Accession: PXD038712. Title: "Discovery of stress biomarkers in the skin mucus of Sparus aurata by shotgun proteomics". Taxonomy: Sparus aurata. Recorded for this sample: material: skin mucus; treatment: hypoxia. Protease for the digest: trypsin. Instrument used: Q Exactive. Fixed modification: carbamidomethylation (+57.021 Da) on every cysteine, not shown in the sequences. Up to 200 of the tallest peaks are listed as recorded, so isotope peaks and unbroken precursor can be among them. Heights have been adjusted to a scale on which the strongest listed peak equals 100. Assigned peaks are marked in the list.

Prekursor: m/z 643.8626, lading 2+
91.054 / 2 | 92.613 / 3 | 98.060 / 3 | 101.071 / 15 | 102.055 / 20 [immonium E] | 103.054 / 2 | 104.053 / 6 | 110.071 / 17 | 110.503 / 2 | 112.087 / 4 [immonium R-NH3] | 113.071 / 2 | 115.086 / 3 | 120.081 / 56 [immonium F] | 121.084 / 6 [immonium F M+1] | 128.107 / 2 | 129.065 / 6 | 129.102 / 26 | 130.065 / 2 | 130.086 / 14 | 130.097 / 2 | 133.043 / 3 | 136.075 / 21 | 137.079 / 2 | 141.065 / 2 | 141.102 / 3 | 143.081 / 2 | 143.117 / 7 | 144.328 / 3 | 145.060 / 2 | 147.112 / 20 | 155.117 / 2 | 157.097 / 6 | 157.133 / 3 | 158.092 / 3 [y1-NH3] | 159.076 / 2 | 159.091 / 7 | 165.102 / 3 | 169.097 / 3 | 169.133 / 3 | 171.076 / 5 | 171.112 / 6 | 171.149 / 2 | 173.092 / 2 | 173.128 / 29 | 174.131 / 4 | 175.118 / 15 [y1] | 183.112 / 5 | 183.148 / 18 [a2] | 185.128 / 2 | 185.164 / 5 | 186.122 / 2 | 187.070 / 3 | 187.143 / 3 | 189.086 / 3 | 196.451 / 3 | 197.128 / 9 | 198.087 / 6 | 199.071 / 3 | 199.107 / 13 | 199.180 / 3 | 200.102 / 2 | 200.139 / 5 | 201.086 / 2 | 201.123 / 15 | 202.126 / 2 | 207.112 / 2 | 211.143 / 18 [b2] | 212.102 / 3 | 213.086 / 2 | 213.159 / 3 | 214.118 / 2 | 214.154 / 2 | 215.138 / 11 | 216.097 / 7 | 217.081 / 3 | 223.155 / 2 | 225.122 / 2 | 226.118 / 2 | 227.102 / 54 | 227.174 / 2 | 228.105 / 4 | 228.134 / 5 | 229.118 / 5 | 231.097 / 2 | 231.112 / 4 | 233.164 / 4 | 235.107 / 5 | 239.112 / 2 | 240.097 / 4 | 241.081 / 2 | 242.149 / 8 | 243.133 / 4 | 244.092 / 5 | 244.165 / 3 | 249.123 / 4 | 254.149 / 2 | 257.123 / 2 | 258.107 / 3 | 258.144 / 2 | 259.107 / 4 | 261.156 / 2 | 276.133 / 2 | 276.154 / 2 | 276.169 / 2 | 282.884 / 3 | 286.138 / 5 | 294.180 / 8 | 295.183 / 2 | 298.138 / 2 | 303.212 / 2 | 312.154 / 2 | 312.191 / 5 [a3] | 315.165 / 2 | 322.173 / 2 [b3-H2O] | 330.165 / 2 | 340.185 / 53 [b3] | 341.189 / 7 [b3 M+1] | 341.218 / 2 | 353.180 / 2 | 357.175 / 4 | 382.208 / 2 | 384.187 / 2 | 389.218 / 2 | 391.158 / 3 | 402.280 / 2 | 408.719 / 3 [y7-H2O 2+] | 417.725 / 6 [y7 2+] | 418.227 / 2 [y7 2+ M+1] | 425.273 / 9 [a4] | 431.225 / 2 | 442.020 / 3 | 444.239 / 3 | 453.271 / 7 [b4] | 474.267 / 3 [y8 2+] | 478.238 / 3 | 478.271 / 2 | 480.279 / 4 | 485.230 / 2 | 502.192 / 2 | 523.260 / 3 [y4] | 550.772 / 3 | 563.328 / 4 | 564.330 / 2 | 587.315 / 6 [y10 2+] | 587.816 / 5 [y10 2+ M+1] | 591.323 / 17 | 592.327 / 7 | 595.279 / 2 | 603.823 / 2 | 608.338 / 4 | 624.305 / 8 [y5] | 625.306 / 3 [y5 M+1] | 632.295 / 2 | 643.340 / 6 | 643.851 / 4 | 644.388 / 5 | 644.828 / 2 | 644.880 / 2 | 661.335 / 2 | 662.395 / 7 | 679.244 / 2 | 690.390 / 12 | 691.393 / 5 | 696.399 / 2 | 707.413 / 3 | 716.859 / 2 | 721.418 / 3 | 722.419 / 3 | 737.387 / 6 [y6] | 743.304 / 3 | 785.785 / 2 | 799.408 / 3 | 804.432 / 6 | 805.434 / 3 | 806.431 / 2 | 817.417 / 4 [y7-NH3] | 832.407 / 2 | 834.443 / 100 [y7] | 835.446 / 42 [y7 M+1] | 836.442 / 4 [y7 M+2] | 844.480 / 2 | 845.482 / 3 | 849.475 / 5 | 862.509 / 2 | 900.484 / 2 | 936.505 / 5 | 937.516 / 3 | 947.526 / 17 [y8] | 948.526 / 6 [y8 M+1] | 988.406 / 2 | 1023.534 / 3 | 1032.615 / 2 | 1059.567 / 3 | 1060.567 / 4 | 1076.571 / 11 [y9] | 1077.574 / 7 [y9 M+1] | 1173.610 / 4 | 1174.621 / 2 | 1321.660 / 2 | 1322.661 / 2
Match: LPELPITNFSR
Confidence in the match: 90%
Modifications: none
Elemental formula: C59H95N15O17
Calculated mass: 1285.7030 Da
Matched intensity: 38%
Protein match: Filamin A (flna, A0A671TIY6)
Position in protein: 190-200
Protein's organism: Sparus aurata
Order not fixed by the main ion series: N8-S10